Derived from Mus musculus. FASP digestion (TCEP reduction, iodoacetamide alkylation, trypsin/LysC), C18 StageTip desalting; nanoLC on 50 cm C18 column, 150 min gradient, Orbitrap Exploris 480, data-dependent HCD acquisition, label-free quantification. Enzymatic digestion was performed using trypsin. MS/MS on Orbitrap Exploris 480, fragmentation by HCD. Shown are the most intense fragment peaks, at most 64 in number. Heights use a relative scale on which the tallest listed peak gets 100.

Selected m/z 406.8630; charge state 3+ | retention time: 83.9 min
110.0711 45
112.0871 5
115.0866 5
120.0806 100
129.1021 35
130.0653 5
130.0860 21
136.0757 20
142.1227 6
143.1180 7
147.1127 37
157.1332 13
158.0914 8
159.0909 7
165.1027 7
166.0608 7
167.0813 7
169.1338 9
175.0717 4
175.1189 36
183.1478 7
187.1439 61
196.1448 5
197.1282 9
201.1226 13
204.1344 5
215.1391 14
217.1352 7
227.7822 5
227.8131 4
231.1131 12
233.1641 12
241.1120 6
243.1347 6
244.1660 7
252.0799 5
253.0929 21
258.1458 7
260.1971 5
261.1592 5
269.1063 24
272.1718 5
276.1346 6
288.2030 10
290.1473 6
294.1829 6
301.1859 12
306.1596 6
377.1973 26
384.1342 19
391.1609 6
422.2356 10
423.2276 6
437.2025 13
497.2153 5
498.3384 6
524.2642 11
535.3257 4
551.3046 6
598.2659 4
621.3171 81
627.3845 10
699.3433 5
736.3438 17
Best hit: TIMHDPFAMR 99%
Modifications: none
Precursor mass error: -1.1 ppm
Source protein: Phosphoenolpyruvate carboxykinase [GTP], mitochondrial (Pck2, Q8BH04)
Taxon: Mus musculus
Residues the ladder does not order: T1-I2
Explained peaks:
mz,ion
110.0711,imm(H)
112.0871,imm(R-NH3)
120.0806,imm(F)
158.0914,y1-NH3
175.1189,y1
187.1439,a2
197.1282,b2-H2O
215.1391,b2
241.1120,internal MH-CO
253.0929,internal HD
269.1063,internal MH
306.1596,y2
377.1973,y3
384.1342,internal MHD
437.2025,y7 2+
497.2153,internal IMHD
524.2642,y4
598.2659,b5
621.3171,y5
736.3438,y6